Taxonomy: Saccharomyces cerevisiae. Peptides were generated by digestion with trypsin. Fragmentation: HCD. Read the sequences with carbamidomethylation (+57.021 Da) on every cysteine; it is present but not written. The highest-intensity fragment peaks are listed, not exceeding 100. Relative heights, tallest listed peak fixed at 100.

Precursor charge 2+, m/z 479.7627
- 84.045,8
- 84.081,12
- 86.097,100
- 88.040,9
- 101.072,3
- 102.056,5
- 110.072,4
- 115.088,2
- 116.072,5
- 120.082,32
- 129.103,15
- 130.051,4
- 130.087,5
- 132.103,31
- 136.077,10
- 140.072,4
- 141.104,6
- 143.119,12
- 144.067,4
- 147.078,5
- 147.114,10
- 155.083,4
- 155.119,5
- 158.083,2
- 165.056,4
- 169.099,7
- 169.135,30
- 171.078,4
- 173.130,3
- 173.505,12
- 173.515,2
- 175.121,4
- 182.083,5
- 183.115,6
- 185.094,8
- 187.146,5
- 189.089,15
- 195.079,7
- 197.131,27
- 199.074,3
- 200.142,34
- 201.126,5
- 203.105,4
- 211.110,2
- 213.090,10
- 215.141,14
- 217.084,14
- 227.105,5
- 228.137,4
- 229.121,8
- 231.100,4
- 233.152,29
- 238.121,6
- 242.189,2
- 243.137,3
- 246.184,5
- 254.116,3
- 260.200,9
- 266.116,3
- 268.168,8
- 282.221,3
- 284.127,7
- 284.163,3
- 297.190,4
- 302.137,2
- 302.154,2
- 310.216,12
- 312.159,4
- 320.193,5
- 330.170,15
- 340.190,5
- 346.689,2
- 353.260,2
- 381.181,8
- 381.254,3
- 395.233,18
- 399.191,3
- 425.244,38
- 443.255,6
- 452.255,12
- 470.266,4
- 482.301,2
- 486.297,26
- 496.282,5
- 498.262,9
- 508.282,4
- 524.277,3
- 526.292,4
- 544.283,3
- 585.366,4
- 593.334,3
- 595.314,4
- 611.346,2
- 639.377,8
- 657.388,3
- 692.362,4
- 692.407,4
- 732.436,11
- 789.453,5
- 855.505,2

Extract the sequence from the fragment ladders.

Precursor m/z 479.7627, charge 2+, neutral mass 957.511 Da.

y ions, from the C-terminus, starting at water plus a proton (19.018):
y1 132.103: +113.085 = L/I
y2 233.152: +101.049 = T
y? 657.388: +424.236 = an unread stretch
The gap from the last y ion to the whole peptide (MH+) is 301.13, which corresponds to an unread stretch

The b ions, taken from the N-terminus, build up from a proton (1.007):
b2 231.100: +230.093 = tentatively E + T, or M + V, order unknown
b3 302.137: +71.037 = A
b4 399.191: +97.054 = P
b5 498.262: +99.071 = V
b6 611.346: +113.084 = L/I
Remainder from the last b ion to MH+ minus water: 329.16 = an unread stretch

Across the two ladders, b 611.346 to the complement of y 233.152: 115.03 = D

These steps get as far as [230.093]APVLDTL, leaving the gaps open. I and L are not distinguished.

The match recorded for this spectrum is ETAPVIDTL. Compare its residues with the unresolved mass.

ET accounts for the 230.093 gap (calc. 230.090).
The whole peptide comes to 957.502 Da, against 957.511 measured.

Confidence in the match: high, 99%
Fragment matches: y1 +L = 132.103, y2 +T = 233.152, y6 = 657.388, b2 +ET = 231.100, b3 +A = 302.137, b4 +P = 399.191, b5 +V = 498.262, b6 +I = 611.346, y2-H2O = 215.141, y3-H2O = 330.170, y4-H2O = 443.255, y6-H2O = 639.377, b2-H2O = 213.090, b3-H2O = 284.127, b4-H2O = 381.181, b6-H2O = 593.334, a1 = 102.056, a2 = 203.105, a5 = 470.266, int(APV) = 268.168, int(PVI) = 310.216, int(APVI) = 381.254, int(PVID) = 425.244, int(PVIDT) = 526.292, imm. E-H2O = 84.045, imm. L/I = 86.097, imm. D = 88.040